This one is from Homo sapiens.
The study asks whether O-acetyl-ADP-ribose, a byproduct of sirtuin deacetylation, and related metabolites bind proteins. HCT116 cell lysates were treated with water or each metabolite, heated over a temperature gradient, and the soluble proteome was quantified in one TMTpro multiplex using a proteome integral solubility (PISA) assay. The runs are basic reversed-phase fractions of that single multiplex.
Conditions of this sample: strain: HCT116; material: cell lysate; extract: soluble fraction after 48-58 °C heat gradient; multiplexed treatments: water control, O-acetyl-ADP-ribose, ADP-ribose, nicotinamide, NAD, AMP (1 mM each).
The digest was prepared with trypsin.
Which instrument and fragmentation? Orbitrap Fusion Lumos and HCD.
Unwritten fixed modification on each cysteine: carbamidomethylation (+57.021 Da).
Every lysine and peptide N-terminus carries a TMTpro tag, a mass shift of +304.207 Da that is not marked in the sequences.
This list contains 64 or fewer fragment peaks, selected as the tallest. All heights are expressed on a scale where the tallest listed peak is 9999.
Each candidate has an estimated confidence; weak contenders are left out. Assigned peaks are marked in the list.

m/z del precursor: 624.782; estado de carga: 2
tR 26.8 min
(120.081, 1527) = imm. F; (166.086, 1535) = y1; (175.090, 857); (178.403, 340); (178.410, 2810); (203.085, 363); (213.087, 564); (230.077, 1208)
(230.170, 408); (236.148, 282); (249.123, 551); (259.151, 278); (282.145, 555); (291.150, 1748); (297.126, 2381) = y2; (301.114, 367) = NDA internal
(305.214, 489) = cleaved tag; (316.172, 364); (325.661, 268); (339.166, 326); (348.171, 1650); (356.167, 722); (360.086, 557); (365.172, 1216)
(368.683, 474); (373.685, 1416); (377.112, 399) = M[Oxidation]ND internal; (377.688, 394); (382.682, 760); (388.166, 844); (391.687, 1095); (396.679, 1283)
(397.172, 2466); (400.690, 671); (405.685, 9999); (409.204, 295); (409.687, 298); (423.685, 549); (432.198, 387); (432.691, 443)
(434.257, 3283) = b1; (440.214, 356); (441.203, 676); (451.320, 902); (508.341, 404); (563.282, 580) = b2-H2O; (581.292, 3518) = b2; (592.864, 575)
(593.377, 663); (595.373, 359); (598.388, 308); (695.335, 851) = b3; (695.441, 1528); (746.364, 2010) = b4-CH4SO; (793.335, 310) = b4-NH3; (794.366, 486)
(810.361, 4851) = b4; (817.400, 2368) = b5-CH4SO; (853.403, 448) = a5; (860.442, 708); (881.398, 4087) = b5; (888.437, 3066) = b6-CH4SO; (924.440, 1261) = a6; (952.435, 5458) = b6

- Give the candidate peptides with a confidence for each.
  EM[Oxidation]NDAAMF, confident

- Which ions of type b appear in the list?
  b1, b2, b3, b4, b5 and b6.

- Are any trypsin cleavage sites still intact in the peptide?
  There are none.

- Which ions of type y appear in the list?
  y1 and y2.